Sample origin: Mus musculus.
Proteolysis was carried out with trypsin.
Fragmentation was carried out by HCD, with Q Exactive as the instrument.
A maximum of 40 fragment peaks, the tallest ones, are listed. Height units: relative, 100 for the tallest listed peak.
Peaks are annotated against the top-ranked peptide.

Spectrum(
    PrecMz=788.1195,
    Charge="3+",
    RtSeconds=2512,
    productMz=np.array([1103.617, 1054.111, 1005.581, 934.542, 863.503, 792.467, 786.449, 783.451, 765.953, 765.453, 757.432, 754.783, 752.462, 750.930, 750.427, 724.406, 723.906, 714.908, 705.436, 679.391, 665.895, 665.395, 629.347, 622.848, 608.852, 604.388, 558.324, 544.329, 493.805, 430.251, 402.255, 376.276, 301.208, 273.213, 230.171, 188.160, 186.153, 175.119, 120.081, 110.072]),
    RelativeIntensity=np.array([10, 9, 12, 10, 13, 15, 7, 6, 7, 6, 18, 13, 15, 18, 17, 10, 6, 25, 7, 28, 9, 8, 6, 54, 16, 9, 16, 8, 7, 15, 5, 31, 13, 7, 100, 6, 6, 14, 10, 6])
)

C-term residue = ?
The residue is lysine (K).

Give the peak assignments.
y1 +K[TMT6plex] 376.276
y2 +K[Succinyl] 604.388
y3 +T 705.436
y4 +S 792.467
y5 +A 863.503
y6 +A 934.542
y7 +A 1005.581
b1 +[TMT6plex]-A 301.208
b2 +E 430.251
b4 +QA 629.347
b5^2+ +K[TMT6plex] 493.805
b6^2+ +E 558.324
b7^2+ +E 622.848
b8^2+ +I 679.391
b9^2+ +A 714.908
b10^2+ +A 750.427
a1 273.213
a2 402.255
whole tag 230.171
b10^2+ iso1 750.930

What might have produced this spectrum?
[TMT6plex]-AEQAK[TMT6plex]EEIAAASTK[Succinyl]K[TMT6plex]
Probability: 90%

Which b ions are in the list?
b1, b2, b4, b5, b6, b7, b8, b9 and b10.

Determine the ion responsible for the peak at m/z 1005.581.
The ion at m/z 1005.581 is y7, corresponding to the last 7 residues (AAASTKK), charge 1+.

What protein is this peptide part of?
Triadin (Trdn, E9Q9K5), residues 420 to 434.